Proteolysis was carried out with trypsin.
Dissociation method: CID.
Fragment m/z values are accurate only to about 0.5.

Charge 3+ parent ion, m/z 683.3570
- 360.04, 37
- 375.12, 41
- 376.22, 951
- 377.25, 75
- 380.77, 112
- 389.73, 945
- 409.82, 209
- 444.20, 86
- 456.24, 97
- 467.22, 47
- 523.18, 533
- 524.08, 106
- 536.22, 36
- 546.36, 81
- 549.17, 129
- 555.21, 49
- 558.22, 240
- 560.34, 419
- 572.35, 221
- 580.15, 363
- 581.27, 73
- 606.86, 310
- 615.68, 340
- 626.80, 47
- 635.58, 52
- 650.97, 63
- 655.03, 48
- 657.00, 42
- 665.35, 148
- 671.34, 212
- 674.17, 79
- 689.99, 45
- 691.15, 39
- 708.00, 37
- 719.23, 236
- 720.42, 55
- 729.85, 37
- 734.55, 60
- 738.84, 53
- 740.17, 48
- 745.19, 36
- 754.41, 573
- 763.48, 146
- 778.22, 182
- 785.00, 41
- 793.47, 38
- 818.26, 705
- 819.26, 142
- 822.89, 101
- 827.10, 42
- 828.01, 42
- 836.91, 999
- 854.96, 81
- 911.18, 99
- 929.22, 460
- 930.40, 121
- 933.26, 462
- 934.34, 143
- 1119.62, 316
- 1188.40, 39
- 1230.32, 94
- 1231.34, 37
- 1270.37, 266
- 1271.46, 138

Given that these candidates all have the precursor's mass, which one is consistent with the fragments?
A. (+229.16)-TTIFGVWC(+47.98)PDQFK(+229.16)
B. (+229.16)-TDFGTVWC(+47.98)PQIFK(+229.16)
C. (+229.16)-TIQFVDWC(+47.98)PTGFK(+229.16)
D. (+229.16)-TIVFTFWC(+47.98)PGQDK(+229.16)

C: (+229.16)-TIQFVDWC(+47.98)PTGFK(+229.16). Counting the matched b and y ions gives 3 for A, 2 for B, 18 for C and 3 for D.

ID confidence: 0.90
Annotation:
376.22	y1
377.25	y1 iso1
389.73	y5++
444.20	b2
456.24	y6-H2O++
467.22	b6++
523.18	y2
524.08	y2 iso1
549.17	y7-H2O++
555.21	b3-NH3
558.22	y7++
560.34	b7++
580.15	y3
581.27	y3 iso1
615.68	y8++
635.58	b8++
665.35	y9++
719.23	b4
720.42	b4 iso1
738.84	y10++
754.41	b11-H2O++
763.48	b11++
778.22	y5
818.26	b5
819.26	b5 iso1
836.91	b12++
929.22	y6
930.40	y6 iso1
933.26	b6
934.34	b6 iso1
1230.32	y8
1231.34	y8 iso1
1270.37	b8
1271.46	b8 iso1